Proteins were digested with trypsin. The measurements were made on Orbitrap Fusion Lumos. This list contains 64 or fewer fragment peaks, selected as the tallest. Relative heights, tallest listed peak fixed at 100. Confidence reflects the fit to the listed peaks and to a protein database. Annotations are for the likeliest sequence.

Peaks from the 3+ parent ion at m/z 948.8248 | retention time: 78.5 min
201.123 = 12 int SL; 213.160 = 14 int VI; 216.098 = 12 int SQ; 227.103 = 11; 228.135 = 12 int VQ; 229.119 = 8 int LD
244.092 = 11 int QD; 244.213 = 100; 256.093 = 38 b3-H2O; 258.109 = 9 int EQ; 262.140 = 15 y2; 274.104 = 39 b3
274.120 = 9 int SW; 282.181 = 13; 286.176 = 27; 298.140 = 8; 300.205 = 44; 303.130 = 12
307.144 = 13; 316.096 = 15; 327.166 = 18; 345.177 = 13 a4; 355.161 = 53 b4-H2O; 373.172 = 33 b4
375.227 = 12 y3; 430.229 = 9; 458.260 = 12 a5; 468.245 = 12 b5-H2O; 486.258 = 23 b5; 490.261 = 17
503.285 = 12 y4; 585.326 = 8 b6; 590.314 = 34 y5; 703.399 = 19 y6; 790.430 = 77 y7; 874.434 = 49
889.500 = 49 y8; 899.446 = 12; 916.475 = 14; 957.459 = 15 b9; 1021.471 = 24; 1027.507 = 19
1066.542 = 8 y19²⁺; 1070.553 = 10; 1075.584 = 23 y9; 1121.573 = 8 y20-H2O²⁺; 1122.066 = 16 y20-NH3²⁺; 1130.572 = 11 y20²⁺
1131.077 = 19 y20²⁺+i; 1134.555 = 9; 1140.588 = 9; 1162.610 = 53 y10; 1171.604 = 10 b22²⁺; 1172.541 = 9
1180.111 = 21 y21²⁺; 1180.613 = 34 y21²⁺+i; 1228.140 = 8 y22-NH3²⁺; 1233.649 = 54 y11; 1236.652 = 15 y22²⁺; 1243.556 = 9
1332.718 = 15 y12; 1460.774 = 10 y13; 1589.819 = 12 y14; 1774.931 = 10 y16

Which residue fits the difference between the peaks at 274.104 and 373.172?
Observed difference: 99.068. Matching residue: valine (V). Residue mass: 99.068.

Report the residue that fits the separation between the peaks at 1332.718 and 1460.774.
The gap comes to 128.056. The residue that fits is glutamine (Q), residue mass 128.059.

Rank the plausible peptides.
1. GESVIVQDELGKEQVASWVSLSQLDK, firm